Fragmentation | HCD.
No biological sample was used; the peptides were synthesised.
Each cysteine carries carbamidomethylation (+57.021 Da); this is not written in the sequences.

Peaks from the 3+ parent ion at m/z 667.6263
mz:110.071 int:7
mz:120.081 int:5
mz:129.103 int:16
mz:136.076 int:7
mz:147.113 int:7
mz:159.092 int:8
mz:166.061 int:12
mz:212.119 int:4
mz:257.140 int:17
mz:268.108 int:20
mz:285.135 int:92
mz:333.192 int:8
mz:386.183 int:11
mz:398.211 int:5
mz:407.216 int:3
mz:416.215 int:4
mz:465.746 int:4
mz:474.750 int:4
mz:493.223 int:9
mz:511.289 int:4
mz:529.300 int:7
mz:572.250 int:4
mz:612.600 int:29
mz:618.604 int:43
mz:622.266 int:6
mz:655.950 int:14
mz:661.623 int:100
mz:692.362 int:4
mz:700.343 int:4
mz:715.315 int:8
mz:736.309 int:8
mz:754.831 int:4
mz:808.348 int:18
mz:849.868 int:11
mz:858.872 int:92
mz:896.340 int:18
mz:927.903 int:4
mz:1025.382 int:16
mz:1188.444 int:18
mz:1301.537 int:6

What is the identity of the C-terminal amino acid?
Lysine, K.

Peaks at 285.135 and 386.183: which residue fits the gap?
Taking the difference yields 101.048, in agreement with threonine (T), residue mass 101.048.

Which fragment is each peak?
110.071 (immonium H), 120.081 (immonium F), 129.103 (y1-H2O+), 136.076 (immonium Y), 147.113 (y1+), 159.092 (immonium W), 257.140 (a2+), 285.135 (b2+), 333.192 (y2+), 386.183 (b3+), 398.211 (b7-H2O++), 407.216 (b7++), 416.215 (TGEK internal), 493.223 (y3+), 572.250 (b5+), 618.604 (y14+++), 622.266 (y4+), 661.623 (p-H2O+++), 700.343 (b6+), 715.315 (y10++), 736.309 (y5+), 754.831 (b12++), 808.348 (y12++), 849.868 (y13-H2O++), 858.872 (y13++), 896.340 (y6+), 1025.382 (y7+), 1188.444 (y8+), 1301.537 (y9+)

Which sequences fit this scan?
FHTGEKLYECNECWK 0.99